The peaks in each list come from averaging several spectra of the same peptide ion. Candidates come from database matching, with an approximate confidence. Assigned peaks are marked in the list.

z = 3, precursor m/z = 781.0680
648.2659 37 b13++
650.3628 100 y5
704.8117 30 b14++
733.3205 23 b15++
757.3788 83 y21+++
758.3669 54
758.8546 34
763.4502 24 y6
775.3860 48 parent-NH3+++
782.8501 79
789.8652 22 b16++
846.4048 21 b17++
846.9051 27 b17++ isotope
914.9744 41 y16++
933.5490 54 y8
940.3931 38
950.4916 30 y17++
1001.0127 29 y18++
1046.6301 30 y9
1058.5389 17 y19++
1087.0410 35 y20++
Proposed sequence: APGDTAGTETEHQLGLLPHQLR (0.90)
Modified residues: none | Chemical formula: C100H161N31O34 | Share of listed intensity explained: 76% | Backbone bonds with an ion: 11 of 21 | Residues whose order the peaks leave open: G7-Q13, P18-R22

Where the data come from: Sample source (organism): Zea mays. Which fragmentation method? CID.